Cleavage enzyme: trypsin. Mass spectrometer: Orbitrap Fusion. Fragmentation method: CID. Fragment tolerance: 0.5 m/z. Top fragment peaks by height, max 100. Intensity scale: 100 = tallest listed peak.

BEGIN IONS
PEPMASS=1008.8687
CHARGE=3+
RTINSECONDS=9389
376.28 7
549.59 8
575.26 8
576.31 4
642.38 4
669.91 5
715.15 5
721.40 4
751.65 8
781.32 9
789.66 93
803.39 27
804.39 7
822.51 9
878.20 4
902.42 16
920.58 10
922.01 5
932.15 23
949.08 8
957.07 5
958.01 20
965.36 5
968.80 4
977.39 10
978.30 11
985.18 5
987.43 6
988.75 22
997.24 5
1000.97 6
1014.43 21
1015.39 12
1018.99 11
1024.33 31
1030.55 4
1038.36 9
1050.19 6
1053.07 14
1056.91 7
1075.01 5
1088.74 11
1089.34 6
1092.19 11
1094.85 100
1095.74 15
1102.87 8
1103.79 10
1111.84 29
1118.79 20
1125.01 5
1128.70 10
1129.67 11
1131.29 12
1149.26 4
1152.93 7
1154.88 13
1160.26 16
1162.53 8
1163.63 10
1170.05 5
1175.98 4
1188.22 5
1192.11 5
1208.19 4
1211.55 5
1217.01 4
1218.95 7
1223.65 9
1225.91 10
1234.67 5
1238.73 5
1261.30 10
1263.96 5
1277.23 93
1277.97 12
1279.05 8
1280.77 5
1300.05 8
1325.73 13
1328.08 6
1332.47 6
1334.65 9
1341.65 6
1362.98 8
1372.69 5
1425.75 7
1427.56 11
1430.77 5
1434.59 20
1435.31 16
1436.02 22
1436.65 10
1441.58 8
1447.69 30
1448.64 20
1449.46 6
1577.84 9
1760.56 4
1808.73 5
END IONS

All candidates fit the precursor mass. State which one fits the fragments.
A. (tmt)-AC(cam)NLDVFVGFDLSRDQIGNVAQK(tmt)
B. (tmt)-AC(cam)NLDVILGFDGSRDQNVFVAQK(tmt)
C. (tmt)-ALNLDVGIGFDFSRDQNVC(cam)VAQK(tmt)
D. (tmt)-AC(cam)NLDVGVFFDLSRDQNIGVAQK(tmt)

(tmt)-AC(cam)NLDVILGFDGSRDQNVFVAQK(tmt), option B. A count of matched b and y ions gives 11 for A, 22 for B, 10 for C and 9 for D.

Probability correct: 99%
Labelled peaks: y1 = 376.28, y8 = 1162.53, y12 = 1577.84, y12²⁺ = 789.66, y15²⁺ = 949.08, y18²⁺ = 1111.84, y22²⁺ = 1362.98, b5 = 803.39, b6 = 902.42, b8 = 1128.70, b11 = 1447.69, b15²⁺ = 932.15, b19²⁺ = 1175.98, b21²⁺ = 1261.30, y19-H2O²⁺ = 1160.26, y3 or b3 = 575.26, y6 or y14²⁺ = 920.58, b17²⁺ or y17-H2O²⁺ = 1053.07, b18²⁺ or y18-H2O²⁺ = 1102.87, y20²⁺ or b20²⁺ = 1225.91, b11 iso1 = 1448.64